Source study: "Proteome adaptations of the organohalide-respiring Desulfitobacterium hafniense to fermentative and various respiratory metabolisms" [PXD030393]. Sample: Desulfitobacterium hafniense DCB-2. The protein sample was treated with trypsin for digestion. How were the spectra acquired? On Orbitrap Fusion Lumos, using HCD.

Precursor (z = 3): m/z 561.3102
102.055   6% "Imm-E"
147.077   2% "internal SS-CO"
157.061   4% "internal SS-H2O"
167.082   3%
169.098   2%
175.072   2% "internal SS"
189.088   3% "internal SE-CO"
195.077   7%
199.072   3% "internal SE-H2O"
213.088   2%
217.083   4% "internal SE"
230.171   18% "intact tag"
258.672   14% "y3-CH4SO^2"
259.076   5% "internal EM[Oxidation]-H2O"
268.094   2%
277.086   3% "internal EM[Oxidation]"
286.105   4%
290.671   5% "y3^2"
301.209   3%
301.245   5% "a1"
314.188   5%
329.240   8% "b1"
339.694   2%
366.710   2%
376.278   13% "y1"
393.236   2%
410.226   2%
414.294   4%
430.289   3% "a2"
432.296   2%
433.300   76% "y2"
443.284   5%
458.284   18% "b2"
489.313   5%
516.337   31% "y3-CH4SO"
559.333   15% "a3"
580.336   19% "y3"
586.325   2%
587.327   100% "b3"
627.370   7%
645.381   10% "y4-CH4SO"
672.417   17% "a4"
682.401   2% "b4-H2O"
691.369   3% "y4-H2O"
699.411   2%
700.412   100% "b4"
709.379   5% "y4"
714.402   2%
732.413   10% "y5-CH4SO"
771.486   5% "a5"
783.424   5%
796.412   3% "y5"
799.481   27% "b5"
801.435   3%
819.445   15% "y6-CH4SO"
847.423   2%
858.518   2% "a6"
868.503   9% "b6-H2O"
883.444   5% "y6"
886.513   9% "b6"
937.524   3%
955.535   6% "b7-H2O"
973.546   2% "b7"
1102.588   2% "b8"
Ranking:
- [TMT6plex]-VEELVSSEM[Oxidation]GK[TMT6plex] (secure, 99%)
Modified residues: a TMT 6/10/11-plex tag on the N-terminus, oxidation on M9 and a TMT 6/10/11-plex tag on K11 | Theoretical neutral mass: 1680.9010 Da | Precursor error: +4.6 ppm | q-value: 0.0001 | Organism: Desulfitobacterium hafniense | Precursor neutral mass: 1680.909 Da | Residues the ladder does not order: none